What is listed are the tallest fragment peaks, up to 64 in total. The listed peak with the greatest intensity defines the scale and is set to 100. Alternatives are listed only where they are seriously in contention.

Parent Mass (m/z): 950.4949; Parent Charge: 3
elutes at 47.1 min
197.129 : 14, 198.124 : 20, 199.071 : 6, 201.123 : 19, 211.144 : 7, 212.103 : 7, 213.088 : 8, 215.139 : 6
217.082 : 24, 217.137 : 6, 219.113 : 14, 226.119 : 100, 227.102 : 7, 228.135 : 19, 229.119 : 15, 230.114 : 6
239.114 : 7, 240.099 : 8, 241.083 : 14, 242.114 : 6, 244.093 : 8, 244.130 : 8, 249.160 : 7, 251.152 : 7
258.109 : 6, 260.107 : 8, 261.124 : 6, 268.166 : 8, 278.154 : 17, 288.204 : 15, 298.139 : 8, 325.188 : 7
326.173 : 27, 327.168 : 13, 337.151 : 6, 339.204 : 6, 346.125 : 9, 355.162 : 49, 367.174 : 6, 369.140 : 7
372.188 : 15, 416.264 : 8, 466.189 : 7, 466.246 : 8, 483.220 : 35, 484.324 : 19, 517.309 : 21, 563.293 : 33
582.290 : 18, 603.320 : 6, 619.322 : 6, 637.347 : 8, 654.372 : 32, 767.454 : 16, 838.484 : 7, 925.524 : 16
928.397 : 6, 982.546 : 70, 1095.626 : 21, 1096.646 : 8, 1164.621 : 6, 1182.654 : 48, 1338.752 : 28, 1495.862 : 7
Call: SLPQEQVSEELDGVGVSIGSAIHTQLR
Posterior probability: 0.90
PTMs: none | Share of listed intensity explained: 55% | Bond coverage: 12 of 26 | Protein match: Prominin-2 (PROM2, Q8N271) | Position in protein: 216-242 | Species: Homo sapiens
Peak identities: b(2) = 201.123; GVS-H2O internal = 226.119; GVS internal = 244.130; y(2) = 288.204; PQE-H2O internal = 337.151; LPQ internal = 339.204; SEE internal = 346.125; PQE internal = 355.162; HTQ internal = 367.174; y(3) = 416.264; PQEQ internal = 483.220; y(4) = 517.309; PQEQV internal = 582.290; y(5)-NH3 = 637.347; y(5) = 654.372; y(6) = 767.454; y(7) = 838.484; y(8) = 925.524; y(9) = 982.546; y(10) = 1095.626; y(11) = 1182.654; y(13) = 1338.752

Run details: The material is from Homo sapiens. The sample: material: urinary exosomes. Fragmentation was carried out by HCD.